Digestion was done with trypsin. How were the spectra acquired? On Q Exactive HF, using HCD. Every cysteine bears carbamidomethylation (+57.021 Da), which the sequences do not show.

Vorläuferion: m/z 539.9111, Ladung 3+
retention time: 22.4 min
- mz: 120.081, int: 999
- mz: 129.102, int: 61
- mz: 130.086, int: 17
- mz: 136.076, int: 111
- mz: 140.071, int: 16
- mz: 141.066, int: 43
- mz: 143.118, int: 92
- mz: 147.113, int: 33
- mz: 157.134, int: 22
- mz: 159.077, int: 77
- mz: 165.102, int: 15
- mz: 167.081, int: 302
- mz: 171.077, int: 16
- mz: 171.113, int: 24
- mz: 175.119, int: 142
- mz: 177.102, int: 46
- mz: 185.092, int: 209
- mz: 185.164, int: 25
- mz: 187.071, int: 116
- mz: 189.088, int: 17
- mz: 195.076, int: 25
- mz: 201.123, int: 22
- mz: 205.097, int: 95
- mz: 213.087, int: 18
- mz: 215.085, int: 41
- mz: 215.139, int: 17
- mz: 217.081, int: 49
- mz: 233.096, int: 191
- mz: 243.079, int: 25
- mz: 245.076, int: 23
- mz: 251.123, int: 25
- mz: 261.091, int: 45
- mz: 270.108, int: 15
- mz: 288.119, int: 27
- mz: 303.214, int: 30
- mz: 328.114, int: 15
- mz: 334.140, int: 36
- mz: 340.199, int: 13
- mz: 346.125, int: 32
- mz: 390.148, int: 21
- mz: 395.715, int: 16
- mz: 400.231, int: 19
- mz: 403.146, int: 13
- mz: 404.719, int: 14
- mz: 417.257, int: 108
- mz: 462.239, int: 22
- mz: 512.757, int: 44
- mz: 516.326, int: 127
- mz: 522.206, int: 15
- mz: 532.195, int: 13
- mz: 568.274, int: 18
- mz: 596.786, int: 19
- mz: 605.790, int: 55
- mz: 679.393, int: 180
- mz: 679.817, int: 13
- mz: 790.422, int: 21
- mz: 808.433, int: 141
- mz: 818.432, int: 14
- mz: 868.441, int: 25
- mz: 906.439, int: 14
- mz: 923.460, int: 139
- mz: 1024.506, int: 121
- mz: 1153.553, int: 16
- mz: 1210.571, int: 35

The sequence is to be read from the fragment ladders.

The precursor has m/z 539.9111 and charge 3+, which gives a neutral mass of 1616.711 Da.

Stepping through the y ions from the C-terminus, beginning from water plus a proton (19.018):
y1 175.119: +156.101 = R
y2 303.214: +128.095 = K
y3 417.257: +114.043 = N
y4 516.326: +99.069 = V
y5 679.393: +163.067 = Y
y6 808.433: +129.040 = E
y7 923.460: +115.027 = D
y8 1024.506: +101.046 = T
y9 1153.553: +129.047 = E
y10 1210.571: +57.018 = G
Remaining mass between the last y ion and MH+: 407.15 = a gap of unknown composition

These steps get as far as [407.15 Da]GETDEYVNKR, leaving the gaps open.

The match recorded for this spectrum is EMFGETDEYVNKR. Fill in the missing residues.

Gap 407.15 -> EMF (407.151)
Its calculated mass is 1616.714 Da, and the precursor gives 1616.711.

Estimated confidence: 99%
Peak identities: {"immonium F": 120.081, "immonium Y": 136.076, "internal GE-CO": 159.077, "y1": 175.119, "internal FG-CO": 177.102, "internal GE": 187.071, "internal TD-CO": 189.088, "internal FG": 205.097, "internal TD": 217.081, "a2": 233.096, "b2-H2O": 243.079, "internal DE": 245.076, "b2": 261.091, "internal GET-H2O": 270.108, "internal GET": 288.119, "y2": 303.214, "internal ETD-H2O": 328.114, "internal FGE": 334.140, "y5++": 340.199, "internal ETD": 346.125, "b3-H2O": 390.148, "y6-H2O++": 395.715, "y3-NH3": 400.231, "internal GETD": 403.146, "y6++": 404.719, "y3": 417.257, "y8++": 512.757, "y4": 516.326, "y9-H2O++": 568.274, "y10-H2O++": 596.786, "y10++": 605.790, "y5": 679.393, "y6-H2O": 790.422, "y6": 808.433, "y7-NH3": 906.439, "y7": 923.460, "y8": 1024.506, "y9": 1153.553, "y10": 1210.571}